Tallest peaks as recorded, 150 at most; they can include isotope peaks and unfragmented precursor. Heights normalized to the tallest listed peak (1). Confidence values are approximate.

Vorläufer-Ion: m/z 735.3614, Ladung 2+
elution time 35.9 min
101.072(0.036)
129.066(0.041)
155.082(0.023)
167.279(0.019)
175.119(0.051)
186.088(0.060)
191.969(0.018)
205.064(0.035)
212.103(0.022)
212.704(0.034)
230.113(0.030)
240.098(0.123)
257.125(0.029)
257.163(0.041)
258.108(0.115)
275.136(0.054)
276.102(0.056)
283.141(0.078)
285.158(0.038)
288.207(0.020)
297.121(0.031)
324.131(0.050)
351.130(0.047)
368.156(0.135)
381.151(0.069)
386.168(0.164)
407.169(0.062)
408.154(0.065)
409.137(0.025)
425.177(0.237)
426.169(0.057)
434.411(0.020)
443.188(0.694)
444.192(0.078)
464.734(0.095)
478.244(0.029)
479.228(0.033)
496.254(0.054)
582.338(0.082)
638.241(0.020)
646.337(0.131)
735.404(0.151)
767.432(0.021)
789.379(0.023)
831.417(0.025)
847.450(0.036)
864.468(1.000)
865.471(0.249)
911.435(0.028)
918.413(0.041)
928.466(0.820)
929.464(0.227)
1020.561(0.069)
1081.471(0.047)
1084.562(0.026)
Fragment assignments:
101.072	Imm-Q
155.082	int(PG)
175.119	y1+
186.088	int(QG)
230.113	a2+
240.098	b2-H2O+
257.125	int(QQ)
258.108	b2+
283.141	int(PGQ)
285.158	int(QGV)
288.207	y2+
368.156	b3-H2O+
386.168	b3+
425.177	b4-H2O+
426.169	b4-NH3+
443.188	b4+
444.192	b4+ isotope
464.734	y8++
582.338	y5-CH4SO+
646.337	y5+
831.417	y7+
864.468	y8-CH4SO+
865.471	y8-CH4SO+ isotope
911.435	y8-NH3+
928.466	y8+
929.464	y8+ isotope
1020.561	y10-CH4SO+
1084.562	y10+
Likeliest peptide: [Formyl]-TQQGVPGQPM[Oxidation]NLR
Match confidence: 90%
Calculated monoisotopic mass: 1468.7093 Da
Precursor mass error: -0.7 ppm
Explained intensity: 80%
Cleavages seen: 8 of 12
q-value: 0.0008
Observed mass: 1468.708 Da

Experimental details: The study's record names Mus musculus and Rattus norvegicus. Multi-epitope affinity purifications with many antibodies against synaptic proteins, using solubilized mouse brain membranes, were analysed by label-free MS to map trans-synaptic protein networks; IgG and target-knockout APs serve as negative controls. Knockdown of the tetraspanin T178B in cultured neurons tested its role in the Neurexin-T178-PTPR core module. Enzyme: trypsin.